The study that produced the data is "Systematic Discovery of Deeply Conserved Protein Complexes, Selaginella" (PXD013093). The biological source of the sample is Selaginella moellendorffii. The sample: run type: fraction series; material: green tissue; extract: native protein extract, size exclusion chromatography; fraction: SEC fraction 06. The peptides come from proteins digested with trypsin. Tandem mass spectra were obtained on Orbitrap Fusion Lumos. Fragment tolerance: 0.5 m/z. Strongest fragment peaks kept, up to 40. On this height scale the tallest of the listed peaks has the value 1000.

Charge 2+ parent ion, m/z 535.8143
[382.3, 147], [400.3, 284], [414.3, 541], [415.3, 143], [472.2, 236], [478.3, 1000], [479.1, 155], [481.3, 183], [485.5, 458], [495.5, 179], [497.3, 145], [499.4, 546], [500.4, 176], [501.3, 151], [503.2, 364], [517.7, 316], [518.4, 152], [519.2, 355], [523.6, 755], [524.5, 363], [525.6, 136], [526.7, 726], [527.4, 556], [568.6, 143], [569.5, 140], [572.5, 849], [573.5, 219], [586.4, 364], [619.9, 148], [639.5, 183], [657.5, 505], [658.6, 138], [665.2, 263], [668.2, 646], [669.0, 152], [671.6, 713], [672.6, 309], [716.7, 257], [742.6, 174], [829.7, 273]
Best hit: GALSAVSAPVAK (confidence 99%)
Elemental formula: C47H83N13O15
Explained intensity: 53%
Observed mass: 1069.614 Da
Stretches of unproven order: G1-A2, P9-K12
Fragment assignments: 414.3 = y4, 485.5 = y5, 572.5 = y6, 671.6 = y7, 742.6 = y8, 829.7 = y9, 472.2 = y10^2, 400.3 = b5, 499.4 = b6, 586.4 = b7, 657.5 = b8, 382.3 = b5-H2O, 481.3 = b6-H2O, 639.5 = b8-H2O, 526.7 = parent-H2O^2, 415.3 = y4 isotope, 500.4 = b6 isotope, 573.5 = y6 isotope, 658.6 = b8 isotope, 672.6 = y7 isotope